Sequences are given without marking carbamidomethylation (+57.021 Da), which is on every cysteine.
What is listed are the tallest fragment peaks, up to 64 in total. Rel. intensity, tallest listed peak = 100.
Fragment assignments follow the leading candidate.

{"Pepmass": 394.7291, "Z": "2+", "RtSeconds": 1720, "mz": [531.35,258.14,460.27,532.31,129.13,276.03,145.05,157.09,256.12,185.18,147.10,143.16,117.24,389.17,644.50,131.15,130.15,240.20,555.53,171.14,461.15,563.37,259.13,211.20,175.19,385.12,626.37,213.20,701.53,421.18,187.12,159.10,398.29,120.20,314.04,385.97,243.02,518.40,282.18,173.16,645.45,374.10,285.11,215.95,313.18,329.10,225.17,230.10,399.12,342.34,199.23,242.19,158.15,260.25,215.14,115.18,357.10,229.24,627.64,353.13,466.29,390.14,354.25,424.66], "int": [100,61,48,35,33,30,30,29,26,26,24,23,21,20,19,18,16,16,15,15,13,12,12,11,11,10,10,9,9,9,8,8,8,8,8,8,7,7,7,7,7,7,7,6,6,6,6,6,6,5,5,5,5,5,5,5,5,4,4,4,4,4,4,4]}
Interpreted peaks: 147.10 y1 +K | 276.03 y2 +E | 389.17 y3 +L | 460.27 y4 +A | 531.35 y5 +A | 644.50 y6 +L | 701.53 y7 +G | 145.05 b2 +SG | 258.14 b3 +L | 329.10 b4 +A | 129.13 y1-H2O | 626.37 y6-H2O | 240.20 b3-H2O | 230.10 a3 | 390.14 y3 iso1 | 461.15 y4 iso1 | 532.31 y5 iso1 | 645.45 y6 iso1
Candidate peptides:
* SGLAALEK: 99%
Mass error: -0.4 ppm
Bond coverage: 7 of 7
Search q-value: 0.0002
Protein match: DUF1508 domain-containing protein (BK022_15025, A0A1S1P5Y1)
Location: 50-57
Measured neutral mass: 787.444 Da
Residues whose order the peaks leave open: none

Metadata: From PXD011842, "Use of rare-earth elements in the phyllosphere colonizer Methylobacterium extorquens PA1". The origin of the sample is Methylorubrum extorquens PA1. The sample: strain: PA1; material: bacterial cells. For digestion, trypsin was used. Fragmentation by HCD; spectra measured on Orbitrap Fusion. Expect fragment mass errors of up to 0.5 m/z.